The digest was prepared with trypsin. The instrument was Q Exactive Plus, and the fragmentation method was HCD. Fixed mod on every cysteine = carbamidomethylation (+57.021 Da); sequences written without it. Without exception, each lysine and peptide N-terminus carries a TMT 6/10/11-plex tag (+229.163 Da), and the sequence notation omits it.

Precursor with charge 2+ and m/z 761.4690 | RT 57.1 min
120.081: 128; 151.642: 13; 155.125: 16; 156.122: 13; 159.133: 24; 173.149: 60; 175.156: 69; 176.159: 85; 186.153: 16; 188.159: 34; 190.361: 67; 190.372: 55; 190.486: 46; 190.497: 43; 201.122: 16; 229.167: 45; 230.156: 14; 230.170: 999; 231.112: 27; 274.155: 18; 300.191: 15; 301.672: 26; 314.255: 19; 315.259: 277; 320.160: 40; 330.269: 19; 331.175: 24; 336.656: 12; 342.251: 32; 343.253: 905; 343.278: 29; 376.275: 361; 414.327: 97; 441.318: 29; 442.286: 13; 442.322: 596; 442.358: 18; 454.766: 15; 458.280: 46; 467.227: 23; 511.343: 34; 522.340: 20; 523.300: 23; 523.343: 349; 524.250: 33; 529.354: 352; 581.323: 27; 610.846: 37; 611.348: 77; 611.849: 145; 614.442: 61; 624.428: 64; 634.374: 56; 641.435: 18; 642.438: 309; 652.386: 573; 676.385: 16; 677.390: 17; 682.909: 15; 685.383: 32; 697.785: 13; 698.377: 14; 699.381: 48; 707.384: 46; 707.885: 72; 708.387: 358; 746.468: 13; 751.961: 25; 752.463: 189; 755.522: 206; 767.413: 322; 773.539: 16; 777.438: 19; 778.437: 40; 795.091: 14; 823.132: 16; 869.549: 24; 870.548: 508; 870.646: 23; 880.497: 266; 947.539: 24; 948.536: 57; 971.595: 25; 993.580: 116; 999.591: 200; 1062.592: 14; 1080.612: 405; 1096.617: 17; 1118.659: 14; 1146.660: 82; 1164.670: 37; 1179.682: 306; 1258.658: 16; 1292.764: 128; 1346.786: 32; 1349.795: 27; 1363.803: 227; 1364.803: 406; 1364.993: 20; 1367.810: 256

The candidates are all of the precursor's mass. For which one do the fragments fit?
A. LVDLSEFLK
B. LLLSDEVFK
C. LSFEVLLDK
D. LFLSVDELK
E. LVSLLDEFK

Result: E, LVSLLDEFK. Ion matches (b and y): 6 for A, 6 for B, 4 for C, 4 for D and 16 for E.

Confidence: 0.99
Assignments: intact tag 230.17; b1 343.25; b2 442.32; y3 652.39; b6 870.55; y7 1080.61; y1 376.28; b3 529.35; y2 523.34; y4 767.41; b4 642.44; y8 1179.68; a1 315.26; y5 880.50; b5 755.52; b7 999.59; precursor-H2O++ 752.46; imm(F) 120.08; y6 993.58; a2 414.33; b8 1146.66; b4-H2O 624.43; a4 614.44; y3-H2O 634.37; b3-H2O 511.34; a7 971.60; internal SL 201.12; internal VSL 300.19; y7-H2O 1062.59; a8 1118.66